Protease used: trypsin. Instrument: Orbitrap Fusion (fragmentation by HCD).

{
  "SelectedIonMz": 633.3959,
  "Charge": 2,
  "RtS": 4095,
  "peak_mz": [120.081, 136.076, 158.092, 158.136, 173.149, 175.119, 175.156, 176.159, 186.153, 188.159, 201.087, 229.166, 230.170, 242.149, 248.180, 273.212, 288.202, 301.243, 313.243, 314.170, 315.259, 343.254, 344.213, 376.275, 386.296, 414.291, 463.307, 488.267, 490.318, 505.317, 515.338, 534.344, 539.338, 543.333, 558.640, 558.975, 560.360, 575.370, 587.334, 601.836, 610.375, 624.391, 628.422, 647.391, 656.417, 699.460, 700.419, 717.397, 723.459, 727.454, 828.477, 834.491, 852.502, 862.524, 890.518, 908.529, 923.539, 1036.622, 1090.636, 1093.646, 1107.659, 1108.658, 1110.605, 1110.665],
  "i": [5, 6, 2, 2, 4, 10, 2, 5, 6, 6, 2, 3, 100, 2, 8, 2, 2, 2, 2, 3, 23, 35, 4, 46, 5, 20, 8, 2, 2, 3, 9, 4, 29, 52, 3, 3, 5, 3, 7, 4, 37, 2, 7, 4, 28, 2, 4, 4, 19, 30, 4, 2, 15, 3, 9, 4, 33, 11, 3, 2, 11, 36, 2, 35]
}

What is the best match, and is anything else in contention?
(+229.16)-LAEIAYK(+229.16), 99%

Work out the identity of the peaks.
136.076	immonium Y
201.087	internal AE
230.170	tag ion
314.170	internal AEI
315.259	a(1)
343.254	b(1)
376.275	y(1)
386.296	a(2)
414.291	b(2)
515.338	a(3)
539.338	y(2)
543.333	b(3)
610.375	y(3)
624.391	parent-H2O++
628.422	a(4)
656.417	b(4)
699.460	a(5)
723.459	y(4)
727.454	b(5)
834.491	y(5)-H2O
852.502	y(5)
862.524	a(6)
890.518	b(6)
923.539	y(6)